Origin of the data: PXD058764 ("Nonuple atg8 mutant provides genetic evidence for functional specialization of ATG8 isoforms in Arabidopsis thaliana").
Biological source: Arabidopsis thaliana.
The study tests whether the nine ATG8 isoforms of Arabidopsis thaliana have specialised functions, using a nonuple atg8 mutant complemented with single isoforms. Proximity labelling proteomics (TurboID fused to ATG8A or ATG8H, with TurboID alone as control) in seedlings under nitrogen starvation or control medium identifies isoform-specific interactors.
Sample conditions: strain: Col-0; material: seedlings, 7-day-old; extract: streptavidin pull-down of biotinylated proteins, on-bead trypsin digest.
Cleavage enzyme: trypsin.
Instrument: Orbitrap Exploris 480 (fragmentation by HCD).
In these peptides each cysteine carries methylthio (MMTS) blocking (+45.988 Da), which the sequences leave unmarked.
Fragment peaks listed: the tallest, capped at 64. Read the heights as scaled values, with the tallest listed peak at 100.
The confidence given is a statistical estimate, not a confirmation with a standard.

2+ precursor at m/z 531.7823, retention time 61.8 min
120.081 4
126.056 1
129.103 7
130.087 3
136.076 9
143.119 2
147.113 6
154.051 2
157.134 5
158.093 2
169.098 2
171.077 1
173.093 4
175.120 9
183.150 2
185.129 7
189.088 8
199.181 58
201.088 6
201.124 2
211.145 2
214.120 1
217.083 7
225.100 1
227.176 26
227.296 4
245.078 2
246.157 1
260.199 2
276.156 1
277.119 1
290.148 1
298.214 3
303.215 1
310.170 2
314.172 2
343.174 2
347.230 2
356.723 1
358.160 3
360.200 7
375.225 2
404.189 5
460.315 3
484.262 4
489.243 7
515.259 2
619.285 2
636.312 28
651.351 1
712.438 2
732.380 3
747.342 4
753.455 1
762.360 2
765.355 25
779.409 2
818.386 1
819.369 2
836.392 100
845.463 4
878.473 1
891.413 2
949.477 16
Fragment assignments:
y1: 175.12
y2: 246.16
y3: 360.20
y4: 489.24
y5: 636.31
y6: 765.36
y7: 836.39
y8: 949.48
b2: 227.18
b3: 298.21
y1-17: 158.09
y3-17: 343.17
y5-17: 619.29
y6-18: 747.34
y7-18: 818.39
y7-17: 819.37
a2: 199.18
int(LA-28): 157.13
int(AE-28): 173.09
int(LA): 185.13
int(AE): 201.09
int(EF): 277.12
int(LAE): 314.17
Imm-F: 120.08
Candidate: LLAEFENAR [0.99]
Mods: none
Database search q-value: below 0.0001
Observed mass: 1061.550 Da
Residues whose order the peaks leave open: none